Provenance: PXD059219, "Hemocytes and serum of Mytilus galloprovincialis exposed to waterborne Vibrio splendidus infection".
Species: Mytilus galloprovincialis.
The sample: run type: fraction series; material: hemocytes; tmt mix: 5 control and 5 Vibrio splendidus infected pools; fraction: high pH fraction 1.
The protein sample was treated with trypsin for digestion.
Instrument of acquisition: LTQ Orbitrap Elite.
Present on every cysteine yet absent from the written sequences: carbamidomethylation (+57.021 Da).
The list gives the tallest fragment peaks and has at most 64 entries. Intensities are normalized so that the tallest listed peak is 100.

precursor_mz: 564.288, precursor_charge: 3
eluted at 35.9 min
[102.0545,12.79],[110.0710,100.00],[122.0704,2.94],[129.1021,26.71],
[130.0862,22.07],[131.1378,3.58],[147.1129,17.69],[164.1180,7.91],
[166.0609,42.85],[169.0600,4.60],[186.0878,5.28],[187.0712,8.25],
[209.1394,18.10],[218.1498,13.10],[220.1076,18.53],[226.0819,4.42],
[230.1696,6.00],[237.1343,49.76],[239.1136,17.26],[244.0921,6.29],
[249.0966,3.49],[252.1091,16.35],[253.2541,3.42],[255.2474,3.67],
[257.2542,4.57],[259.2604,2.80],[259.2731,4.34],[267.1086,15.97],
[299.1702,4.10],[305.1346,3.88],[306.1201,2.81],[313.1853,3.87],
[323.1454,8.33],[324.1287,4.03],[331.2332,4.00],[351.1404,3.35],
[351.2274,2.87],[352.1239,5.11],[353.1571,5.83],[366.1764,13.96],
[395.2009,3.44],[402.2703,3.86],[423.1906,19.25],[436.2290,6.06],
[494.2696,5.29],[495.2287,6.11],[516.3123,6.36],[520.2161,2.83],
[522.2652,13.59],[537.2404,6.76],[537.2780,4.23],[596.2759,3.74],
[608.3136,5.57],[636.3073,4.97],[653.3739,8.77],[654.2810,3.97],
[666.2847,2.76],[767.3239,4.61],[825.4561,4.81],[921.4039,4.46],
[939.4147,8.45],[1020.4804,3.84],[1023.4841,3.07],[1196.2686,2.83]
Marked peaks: 110.0710 (imm H), 237.1343 (b2), 129.1021 (y1-18), 130.0862 (y1-17), 209.1394 (a2), 147.1129 (y1), 239.1136 (int. TH), 252.1091 (int. HN), 267.1086 (int. HE), 366.1764 (b3), 522.2652 (b5), 218.1498 (y2), 102.0545 (imm E), 653.3739 (y6), 323.1454 (int. HNA), 187.0712 (int. EG), 516.3123 (y5), 244.0921 (int. NE), 436.2290 (int. HNAL), 353.1571 (int. THN), 608.3136 (a6), 494.2696 (a5), 186.0878 (int. NA), 636.3073 (b6), 825.4561 (y8), 169.0600 (int. EG-18), 226.0819 (int. NE-18), 299.1702 (int. NAL), 324.1287 (int. HEG), 331.2332 (y3), 402.2703 (y4), 1020.4804 (b10-18), 249.0966 (int. HE-18), 306.1201 (int. HEG-18)
Putative peptide: VHEGVNETATHNALAK
Match confidence: 99%
Mods: none
Formula: C71H115N23O25
Theoretical neutral mass: 1689.8434 Da
Matched intensity: 70%
Backbone bonds with an ion: 11 of 15
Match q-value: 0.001
Protein: Clathrin heavy chain (MGAL_10B026917, A0A8B6GYC9)
Protein's organism: Mytilus galloprovincialis
Observed mass: 1689.842 Da